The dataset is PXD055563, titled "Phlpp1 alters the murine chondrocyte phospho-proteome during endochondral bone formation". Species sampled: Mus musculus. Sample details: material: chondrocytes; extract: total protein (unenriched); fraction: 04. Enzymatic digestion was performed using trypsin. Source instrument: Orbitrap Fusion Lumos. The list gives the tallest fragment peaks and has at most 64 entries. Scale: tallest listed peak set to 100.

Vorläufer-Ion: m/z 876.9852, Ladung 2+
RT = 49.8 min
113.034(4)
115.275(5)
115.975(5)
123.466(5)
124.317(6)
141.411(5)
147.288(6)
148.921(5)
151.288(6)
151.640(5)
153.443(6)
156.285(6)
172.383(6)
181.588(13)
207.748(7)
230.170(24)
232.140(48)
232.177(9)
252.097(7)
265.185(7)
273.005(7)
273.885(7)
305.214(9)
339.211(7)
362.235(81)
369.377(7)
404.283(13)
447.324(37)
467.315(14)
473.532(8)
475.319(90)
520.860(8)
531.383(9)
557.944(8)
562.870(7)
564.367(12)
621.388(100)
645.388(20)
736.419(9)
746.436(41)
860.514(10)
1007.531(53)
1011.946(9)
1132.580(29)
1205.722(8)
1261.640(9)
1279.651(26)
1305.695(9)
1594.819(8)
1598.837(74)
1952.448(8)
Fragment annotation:
- y2, 564.37
- y3, 621.39
- y4, 736.42
- y7, 1007.53
- b1, 362.24
- b2, 475.32
- b4, 645.39
- b5, 746.44
- b9, 1132.58
- a2, 447.32
- intact tag, 305.21
Plausible peptides:
1. [+304.2071]-GLP[+15.9949]GTP[+15.9949]GTDGP[+15.9949]K[+304.2071], 0.75